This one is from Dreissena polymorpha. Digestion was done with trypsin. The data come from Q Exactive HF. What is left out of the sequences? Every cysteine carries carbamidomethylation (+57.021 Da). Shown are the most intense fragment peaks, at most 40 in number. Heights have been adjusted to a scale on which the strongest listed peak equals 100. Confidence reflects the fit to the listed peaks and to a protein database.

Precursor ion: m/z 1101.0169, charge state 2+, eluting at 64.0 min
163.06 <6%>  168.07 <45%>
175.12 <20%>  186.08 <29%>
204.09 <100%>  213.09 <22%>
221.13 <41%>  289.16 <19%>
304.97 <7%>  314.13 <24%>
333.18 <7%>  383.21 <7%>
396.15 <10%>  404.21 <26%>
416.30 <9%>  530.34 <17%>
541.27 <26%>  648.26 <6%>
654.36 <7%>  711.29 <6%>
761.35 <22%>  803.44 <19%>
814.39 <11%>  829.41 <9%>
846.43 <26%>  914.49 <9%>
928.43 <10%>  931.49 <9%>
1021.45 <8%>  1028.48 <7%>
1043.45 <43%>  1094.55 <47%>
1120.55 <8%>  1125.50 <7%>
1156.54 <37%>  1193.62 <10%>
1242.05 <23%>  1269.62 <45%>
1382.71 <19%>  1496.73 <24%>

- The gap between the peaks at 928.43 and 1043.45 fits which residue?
  Gap of 115.02 observed, consistent with residue mass 115.03 for aspartate (D).

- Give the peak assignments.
  333.18 is y3 +ADK | 404.21 is y4 +A | 541.27 is y5 +H | 654.36 is y6 +L | 814.39 is y7 +C | 928.43 is y8 +N | 1043.45 is y9 +D | 1156.54 is y10 +I | 1269.62 is y11 +L | 1382.71 is y12 +L | 1496.73 is y13 +N | 1028.48 is b10-NH3 | 314.13 is internal PDT | 648.26 is internal PDTGYN

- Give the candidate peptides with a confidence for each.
  1. GNPDTGYNLLIDNCLHAADK, 99%

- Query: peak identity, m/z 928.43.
  That's y8 at m/z 928.43, in other words the last 8 residues (NCLHAADK), charge 1+.

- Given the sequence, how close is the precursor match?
  From the calculated m/z, 1101.0182, an error of -1.2 ppm follows.

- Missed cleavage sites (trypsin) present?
  It has none.

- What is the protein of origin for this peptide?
  Uncharacterized protein (DPMN_083212, A0A9D4BI75), residues 123 to 142.